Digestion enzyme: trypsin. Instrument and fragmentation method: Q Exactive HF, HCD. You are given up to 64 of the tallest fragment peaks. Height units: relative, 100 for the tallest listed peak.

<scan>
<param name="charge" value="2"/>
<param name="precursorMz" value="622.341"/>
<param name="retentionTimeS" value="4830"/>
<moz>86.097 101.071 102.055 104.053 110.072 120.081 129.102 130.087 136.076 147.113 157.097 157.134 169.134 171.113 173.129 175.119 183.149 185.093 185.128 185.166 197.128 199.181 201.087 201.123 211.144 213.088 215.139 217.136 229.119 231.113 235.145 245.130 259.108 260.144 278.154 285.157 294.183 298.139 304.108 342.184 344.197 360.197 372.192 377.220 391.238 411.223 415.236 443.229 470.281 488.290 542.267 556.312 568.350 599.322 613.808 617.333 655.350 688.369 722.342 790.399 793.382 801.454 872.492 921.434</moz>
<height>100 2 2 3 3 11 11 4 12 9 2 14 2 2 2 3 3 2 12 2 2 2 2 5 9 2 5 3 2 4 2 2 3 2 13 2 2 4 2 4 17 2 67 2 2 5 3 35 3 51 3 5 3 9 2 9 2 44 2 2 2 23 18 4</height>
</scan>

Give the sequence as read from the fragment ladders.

The precursor ion (m/z 622.341, charge 2+) has a neutral mass of 1242.667 Da.

y series, read from the C-terminus, starting from water plus a proton (19.018):
y1 147.113: +128.095 = K
y2 278.154: +131.041 = M
y3 391.238: +113.084 = L/I
y4 488.290: +97.052 = P
y5 617.333: +129.043 = E
y6 688.369: +71.036 = A
y7 801.454: +113.085 = L/I
y8 872.492: +71.038 = A
Spacing between the final y ion and MH+: 371.18 = an unassigned stretch

With a proton (1.007) as the starting point, the b ladder from the N-terminus reads:
b2 259.108: +258.101 = tentatively E + E
b3 372.192: +113.084 = L/I
b4 443.229: +71.037 = A
b5 556.312: +113.083 = L/I

Partial sequence: {258.101}LALAEPLMK. L = Leu or Ile.

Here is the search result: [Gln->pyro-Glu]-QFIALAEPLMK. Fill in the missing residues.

The gap of 258.101 is [Gln->pyro-Glu]-QF, calculated 258.100.
Calculated mass 1242.668 Da; observed 1242.667 Da.

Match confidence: confident, 99%
Peak assignments:
147.113	y1
278.154	y2
391.238	y3
488.290	y4
617.333	y5
688.369	y6
801.454	y7
872.492	y8
259.108	b2
372.192	b3
443.229	b4
556.312	b5
129.102	y1-H2O
130.087	y1-NH3
260.144	y2-H2O
470.281	y4-H2O
599.322	y5-H2O
231.113	a2
344.197	a3
415.236	a4
157.134	internal-IA-CO
183.149	internal-PL-CO
185.128	internal-IA
201.087	internal-AE
211.144	internal-PL
217.136	internal-LM-CO
245.130	internal-LM
298.139	internal-AEP
342.184	internal-PLM
411.223	internal-LAEP
86.097	L/I immonium
101.071	Q immonium
102.055	E immonium
104.053	M immonium
120.081	F immonium